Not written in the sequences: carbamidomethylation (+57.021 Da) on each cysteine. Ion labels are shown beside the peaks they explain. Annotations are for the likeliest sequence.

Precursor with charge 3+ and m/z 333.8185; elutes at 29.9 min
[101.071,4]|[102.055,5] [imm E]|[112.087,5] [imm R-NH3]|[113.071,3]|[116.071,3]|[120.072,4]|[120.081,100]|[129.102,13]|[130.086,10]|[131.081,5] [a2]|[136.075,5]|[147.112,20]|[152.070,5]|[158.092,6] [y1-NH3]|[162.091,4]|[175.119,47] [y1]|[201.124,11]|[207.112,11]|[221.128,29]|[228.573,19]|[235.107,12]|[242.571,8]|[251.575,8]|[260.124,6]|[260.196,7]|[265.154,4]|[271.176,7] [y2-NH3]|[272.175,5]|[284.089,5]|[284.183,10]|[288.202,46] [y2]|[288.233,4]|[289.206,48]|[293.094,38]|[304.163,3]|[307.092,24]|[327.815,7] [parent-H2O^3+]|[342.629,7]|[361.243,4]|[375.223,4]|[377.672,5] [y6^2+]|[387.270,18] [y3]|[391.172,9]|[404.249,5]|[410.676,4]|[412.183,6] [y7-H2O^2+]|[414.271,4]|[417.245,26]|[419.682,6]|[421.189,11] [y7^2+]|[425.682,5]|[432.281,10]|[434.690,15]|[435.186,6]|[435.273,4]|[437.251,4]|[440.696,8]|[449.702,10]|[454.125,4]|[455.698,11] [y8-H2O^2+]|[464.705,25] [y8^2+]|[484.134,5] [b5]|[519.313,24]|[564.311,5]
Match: ASSAEEVLR and a calcium ion in place of two protons (+37.947 Da), position not fixed by the fragments
Match confidence: 0.90
Source protein: glycerate dehydrogenase (AXG93_3384s1960, A0A176WGK2); Protein positions: 281-289; Taxon: Marchantia polymorpha

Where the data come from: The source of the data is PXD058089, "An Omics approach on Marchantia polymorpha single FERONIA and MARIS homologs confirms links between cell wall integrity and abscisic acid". The sample comes from Marchantia polymorpha. Experimental condition: run type: fraction series; material: thallus with rhizoids; pooled conditions: Tak-1, Tak-2, Mpfer-1, Mpmri-1; extract: strong cation exchange fractionation; fraction: SCX fraction 5. Enzyme used for proteolysis: trypsin. Instrument: Q Exactive Plus, HCD.